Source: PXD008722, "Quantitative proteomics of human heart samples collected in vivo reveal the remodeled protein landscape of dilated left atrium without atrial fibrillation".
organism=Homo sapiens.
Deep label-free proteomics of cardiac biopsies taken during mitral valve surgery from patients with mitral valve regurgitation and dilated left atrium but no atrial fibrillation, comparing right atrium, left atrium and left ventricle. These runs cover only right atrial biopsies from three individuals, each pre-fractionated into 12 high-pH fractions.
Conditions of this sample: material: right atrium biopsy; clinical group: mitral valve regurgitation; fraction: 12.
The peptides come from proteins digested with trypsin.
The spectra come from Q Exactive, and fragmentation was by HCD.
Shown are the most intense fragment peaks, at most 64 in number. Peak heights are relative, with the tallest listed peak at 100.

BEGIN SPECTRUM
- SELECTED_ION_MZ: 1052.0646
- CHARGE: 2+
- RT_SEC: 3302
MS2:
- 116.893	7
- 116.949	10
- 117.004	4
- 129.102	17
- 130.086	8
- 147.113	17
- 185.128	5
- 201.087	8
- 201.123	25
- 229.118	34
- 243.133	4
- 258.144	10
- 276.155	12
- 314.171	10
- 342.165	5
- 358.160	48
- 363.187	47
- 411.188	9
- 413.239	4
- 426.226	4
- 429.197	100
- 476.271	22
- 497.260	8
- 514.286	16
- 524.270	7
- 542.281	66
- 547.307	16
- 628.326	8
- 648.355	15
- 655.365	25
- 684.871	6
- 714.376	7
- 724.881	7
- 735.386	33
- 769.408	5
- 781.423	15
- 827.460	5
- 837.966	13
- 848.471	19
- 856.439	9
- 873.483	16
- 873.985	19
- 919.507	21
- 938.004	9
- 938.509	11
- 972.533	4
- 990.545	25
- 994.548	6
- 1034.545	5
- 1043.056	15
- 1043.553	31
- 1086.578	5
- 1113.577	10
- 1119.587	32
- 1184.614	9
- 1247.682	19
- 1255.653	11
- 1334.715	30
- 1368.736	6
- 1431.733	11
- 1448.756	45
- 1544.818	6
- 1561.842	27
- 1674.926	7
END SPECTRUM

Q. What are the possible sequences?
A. DLEALLNSKEAALSTALSEK
How sure: secure, 99%
Next best: n/a

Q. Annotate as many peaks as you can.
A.
147.11: y(1)
276.16: y(2)
363.19: y(3)
476.27: y(4)
547.31: y(5)
648.36: y(6)
735.39: y(7)
848.47: y(8)
919.51: y(9)
990.55: y(10)
1119.59: y(11)
1247.68: y(12)
1334.72: y(13)
1448.76: y(14)
724.88: y(14) 2+
1561.84: y(15)
781.42: y(15) 2+
1674.93: y(16)
837.97: y(16) 2+
873.48: y(17) 2+
938.00: y(18) 2+
994.55: y(19) 2+
229.12: b(2)
358.16: b(3)
429.20: b(4)
542.28: b(5)
655.37: b(6)
769.41: b(7)
856.44: b(8)
1113.58: b(10)
1184.61: b(11)
1255.65: b(12)
628.33: b(12) 2+
1368.74: b(13)
684.87: b(13) 2+
129.10: y(1)-H2O
130.09: y(1)-NH3
258.14: y(2)-H2O
972.53: y(10)-H2O
1431.73: y(14)-NH3
1544.82: y(15)-NH3
411.19: b(4)-H2O
524.27: b(5)-H2O
201.12: a(2)
514.29: a(5)
1043.06: precursor-H2O 2+
1043.55: precursor-NH3 2+
185.13: int AL
201.09: int EA
243.13: int LE
314.17: int LEA
873.99: y(17) 2+ isotope
938.51: y(18) 2+ isotope

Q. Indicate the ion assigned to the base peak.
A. The peak at m/z 429.197 is assigned to b(4), which represents the first 4 residues (DLEA), charge 1+.